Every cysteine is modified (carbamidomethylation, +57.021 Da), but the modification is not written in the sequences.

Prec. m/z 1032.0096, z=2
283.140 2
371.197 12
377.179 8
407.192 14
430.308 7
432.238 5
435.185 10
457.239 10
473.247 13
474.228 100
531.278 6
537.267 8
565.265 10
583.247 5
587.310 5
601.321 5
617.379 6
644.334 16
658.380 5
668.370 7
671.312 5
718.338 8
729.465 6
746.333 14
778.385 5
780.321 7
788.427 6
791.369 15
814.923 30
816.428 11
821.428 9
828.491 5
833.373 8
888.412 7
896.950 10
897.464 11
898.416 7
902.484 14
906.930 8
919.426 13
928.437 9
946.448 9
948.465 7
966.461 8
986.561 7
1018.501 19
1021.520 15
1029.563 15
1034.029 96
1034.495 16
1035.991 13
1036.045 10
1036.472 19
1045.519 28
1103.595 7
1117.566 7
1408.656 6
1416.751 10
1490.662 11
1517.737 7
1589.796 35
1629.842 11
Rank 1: GVDYPDVSLVVQM[Oxidation]GLPSDR
Estimated confidence: 0.99
Not ruled out: none close
Chemical formula: C89H143N23O31S | Precursor mass error: +0.3 ppm | Intensity explained: 44% | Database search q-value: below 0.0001 | Observed mass: 2062.005 Da | Order not shown by the fragments: G1-Y4, P5-D6, S17-R19
Labelled peaks:
283.140 2 ?
371.197 12 ?
377.179 8 y3
407.192 14 a4
430.308 7 ?
432.238 5 ?
435.185 10 b4
457.239 10 ?
473.247 13 ?
474.228 100 y4
531.278 6 ?
537.267 8 ?
565.265 10 ?
583.247 5 ?
587.310 5 y5
601.321 5 ?
617.379 6 ?
644.334 16 y6
658.380 5 ?
668.370 7 ?
671.312 5 ?
718.338 8 a7
729.465 6 ?
746.333 14 b7
778.385 5 ?
780.321 7 ?
788.427 6 ?
791.369 15 y7
814.923 30 y15^2
816.428 11 ?
821.428 9 ?
828.491 5 ?
833.373 8 b8
888.412 7 ?
896.950 10 ?
897.464 11 ?
898.416 7 ?
902.484 14 ?
906.930 8 ?
919.426 13 y8
928.437 9 b9-H2O
946.448 9 b9
948.465 7 ?
966.461 8 ?
986.561 7 ?
1018.501 19 y9
1021.520 15 ?
1029.563 15 ?
1034.029 96 ?
1034.495 16 ?
1035.991 13 ?
1036.045 10 ?
1036.472 19 ?
1045.519 28 b10
1103.595 7 ?
1117.566 7 y10
1408.656 6 ?
1416.751 10 y13
1490.662 11 ?
1517.737 7 ?
1589.796 35 b15
1629.842 11 ?

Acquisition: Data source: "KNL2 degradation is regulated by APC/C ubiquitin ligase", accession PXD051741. Taxonomy: Arabidopsis thaliana. Experimental condition: extract: IgG bead affinity purification, in-gel tryptic digest. Proteins were cut into peptides with trypsin. Acquisition instrument: maXis.